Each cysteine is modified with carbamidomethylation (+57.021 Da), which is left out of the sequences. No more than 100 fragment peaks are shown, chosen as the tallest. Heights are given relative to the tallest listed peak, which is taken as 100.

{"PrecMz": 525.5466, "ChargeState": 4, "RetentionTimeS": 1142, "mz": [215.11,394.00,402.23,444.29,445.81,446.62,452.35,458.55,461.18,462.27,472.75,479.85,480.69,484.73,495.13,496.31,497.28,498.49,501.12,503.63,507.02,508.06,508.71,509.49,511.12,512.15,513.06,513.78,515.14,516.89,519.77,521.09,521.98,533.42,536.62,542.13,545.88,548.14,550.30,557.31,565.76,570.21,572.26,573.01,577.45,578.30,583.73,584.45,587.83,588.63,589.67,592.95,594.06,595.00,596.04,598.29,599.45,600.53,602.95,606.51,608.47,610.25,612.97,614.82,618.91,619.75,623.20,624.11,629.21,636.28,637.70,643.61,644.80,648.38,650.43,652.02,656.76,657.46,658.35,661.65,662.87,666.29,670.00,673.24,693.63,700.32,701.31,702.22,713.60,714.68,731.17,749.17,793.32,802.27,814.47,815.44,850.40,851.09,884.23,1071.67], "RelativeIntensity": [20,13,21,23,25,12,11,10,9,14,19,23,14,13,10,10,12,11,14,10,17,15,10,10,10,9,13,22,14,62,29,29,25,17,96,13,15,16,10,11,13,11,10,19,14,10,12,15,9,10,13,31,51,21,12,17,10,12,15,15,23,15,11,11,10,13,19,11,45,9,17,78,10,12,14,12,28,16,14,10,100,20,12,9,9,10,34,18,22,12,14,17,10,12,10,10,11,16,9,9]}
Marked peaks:
* 215.11 = b2
* 497.28 = b5-H2O
* 515.14 = b5 or b10 2+
* 536.62 = y9 2+
* 592.95 = y10 2+
* 629.21 = y17 3+
* 643.61 = y11 2+
* 662.87 = y18 3+
* 701.31 = b7
* 702.22 = b7 M+1
* 713.60 = y6
* 714.68 = y6 M+1
* 814.47 = b8
* 850.40 = y15 2+
* 1071.67 = y9
Proposed peptide: LTGKDEGITILNMNRPAKK (secure, 99%)
PTMs: none | Monoisotopic mass: 2098.1569 Da | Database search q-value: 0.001 | Protein: Enoyl-CoA hydratase, mitochondrial (ech-5, O45106) | Location: 35-53 | Protein's organism: Caenorhabditis elegans | Precursor neutral mass: 2098.157 Da | Residues the ladder does not order: G3-K4, D5-G7, L11-M13, N14-K19

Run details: The biological material was derived from Caenorhabditis elegans. Conditions of this sample: strain: N2; genotype: wild type; material: whole worms; time: young adult; extract: amyloid enrichment (water-recovered, NaCl-precipitated insoluble fraction). Proteins were proteolysed with trypsin. Instrument: Orbitrap Fusion Lumos; fragmentation: HCD. MS2 resolution: low (0.5 m/z tolerance).